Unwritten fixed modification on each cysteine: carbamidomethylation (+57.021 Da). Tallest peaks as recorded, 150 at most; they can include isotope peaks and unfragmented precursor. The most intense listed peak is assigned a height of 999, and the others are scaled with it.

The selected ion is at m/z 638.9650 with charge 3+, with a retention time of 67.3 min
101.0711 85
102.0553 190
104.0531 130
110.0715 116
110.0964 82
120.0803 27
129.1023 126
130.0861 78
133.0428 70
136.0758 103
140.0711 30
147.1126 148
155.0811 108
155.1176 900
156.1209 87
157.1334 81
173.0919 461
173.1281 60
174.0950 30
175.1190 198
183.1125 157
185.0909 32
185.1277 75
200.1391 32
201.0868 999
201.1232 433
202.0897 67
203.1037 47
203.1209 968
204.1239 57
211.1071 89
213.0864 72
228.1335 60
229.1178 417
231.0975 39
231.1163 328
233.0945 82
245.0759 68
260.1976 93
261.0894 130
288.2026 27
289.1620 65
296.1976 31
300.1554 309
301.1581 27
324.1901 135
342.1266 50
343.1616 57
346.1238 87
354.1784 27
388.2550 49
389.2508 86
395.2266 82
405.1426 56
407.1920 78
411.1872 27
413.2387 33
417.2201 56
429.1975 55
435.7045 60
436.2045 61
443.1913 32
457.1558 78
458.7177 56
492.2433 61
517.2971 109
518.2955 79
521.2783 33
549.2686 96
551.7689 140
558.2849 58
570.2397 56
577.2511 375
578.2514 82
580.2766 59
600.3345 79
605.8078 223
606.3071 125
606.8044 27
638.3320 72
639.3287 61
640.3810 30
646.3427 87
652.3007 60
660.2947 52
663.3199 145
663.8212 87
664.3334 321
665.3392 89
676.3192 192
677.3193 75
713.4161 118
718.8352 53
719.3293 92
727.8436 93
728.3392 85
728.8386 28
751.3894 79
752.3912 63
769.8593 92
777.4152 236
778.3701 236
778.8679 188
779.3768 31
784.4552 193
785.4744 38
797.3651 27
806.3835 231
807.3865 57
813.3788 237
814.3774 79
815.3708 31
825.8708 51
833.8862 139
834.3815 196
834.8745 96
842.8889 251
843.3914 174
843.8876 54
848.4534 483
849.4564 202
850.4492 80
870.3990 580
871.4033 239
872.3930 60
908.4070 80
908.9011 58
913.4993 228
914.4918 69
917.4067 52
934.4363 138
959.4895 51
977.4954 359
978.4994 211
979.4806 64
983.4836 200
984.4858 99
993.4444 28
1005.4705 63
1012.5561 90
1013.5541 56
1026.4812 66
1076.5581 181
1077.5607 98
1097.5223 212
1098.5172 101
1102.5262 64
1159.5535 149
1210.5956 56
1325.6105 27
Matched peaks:
- y(1) +R, 175.1190
- y(2) +N, 289.1620
- y(3) +Q, 417.2201
- y(4) +C, 577.2511
- y(5) +V, 676.3192
- y(6) +H, 813.3788
- y(6)++, 407.1920
- y(7) +G, 870.3990
- y(7)++, 435.7045
- y(8) +L, 983.4836
- y(8)++, 492.2433
- y(9) +N, 1097.5223
- y(9)++, 549.2686
- y(10)++ +L, 605.8078
- y(11)++ +D, 663.3199
- y(12)++ +E, 727.8436
- y(13)++ +T, 778.3701
- y(14)++ +E, 842.8889
- y(15)++ +M, 908.4070
- b(2) +VM, 231.1163
- y(12)-H2O++, 718.8352
- y(12)-NH3++, 719.3293
- y(13)-NH3++, 769.8593
- y(14)-H2O++, 833.8862
- y(14)-NH3++, 834.3815
- b(4)-H2O, 443.1913
- a(2), 203.1209
- DLN internal, 343.1616
- TED internal, 346.1238
- immonium Q, 101.0711
- immonium E, 102.0553
- immonium M, 104.0531
- immonium H, 110.0715
- immonium C(cam), 133.0428
- a(2) M+1, 204.1239
- y(7)++ M+1, 436.2045
- y(4) M+1, 578.2514
- y(10)++ M+1, 606.3071
- y(10)++ M+2, 606.8044
- y(11)++ M+1, 663.8212
- y(5) M+1, 677.3193
- y(12)++ M+1, 728.3392
- y(12)++ M+2, 728.8386
- y(13)++ M+1, 778.8679
- y(13)++ M+2, 779.3768
- y(6) M+1, 814.3774
- y(14)++ M+1, 843.3914
- y(14)++ M+2, 843.8876
- y(7) M+1, 871.4033
- y(15)++ M+1, 908.9011
- y(8) M+1, 984.4858
- y(9) M+1, 1098.5172
Putative peptide: VMETEDLNLGHVCQNR
Confidence: 0.99
Next best: none close
Modified residues: only the fixed ones
Molecular formula: C77H127N25O28S2
Monoisotopic mass: 1913.8724 Da
Precursor mass error: +0.4 ppm
Explained intensity: 40%
Bond coverage: 15 of 15
Stretches of unproven order: none

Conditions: organism=Homo sapiens. Recorded for this sample: material: ejaculated spermatozoa. Proteins were digested with trypsin. The peptide ions were fragmented by HCD.